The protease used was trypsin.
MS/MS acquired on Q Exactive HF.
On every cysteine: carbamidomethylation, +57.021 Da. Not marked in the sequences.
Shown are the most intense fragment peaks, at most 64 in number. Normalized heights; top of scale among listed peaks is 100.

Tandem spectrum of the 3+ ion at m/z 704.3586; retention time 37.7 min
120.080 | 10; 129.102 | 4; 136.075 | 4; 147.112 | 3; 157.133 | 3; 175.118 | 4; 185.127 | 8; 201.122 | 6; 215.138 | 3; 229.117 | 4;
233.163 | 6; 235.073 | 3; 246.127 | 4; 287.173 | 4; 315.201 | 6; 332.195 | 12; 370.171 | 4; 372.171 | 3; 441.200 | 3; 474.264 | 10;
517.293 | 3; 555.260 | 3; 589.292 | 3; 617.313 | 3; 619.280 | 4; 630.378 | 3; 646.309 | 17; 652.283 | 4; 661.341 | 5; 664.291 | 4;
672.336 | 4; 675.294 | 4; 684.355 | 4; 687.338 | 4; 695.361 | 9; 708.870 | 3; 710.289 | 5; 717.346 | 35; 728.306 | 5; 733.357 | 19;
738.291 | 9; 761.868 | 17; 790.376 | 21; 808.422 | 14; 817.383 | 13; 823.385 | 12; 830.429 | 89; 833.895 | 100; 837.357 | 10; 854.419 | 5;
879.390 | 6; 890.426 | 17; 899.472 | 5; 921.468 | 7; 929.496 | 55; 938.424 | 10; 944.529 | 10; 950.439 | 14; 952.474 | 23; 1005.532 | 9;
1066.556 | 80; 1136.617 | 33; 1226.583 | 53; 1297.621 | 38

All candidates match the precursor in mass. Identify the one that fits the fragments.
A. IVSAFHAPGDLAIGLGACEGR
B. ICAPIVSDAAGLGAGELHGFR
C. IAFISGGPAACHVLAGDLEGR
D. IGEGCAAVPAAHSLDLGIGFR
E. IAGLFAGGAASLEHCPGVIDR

Option C.

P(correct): 0.99
Peak identities: 175.118 -> y1 | 474.264 -> y4 | 589.292 -> y5 | 646.309 -> y6 | 717.346 -> y7 | 830.429 -> y8 | 929.496 -> y9 | 1066.556 -> y10 | 1226.583 -> y11 | 1297.621 -> y12 | 733.357 -> y14^2+ | 761.868 -> y15^2+ | 790.376 -> y16^2+ | 833.895 -> y17^2+ | 185.127 -> b2 | 332.195 -> b3 | 157.133 -> a2 | 201.122 -> int. IS | 229.117 -> int. DL | 120.080 -> immonium F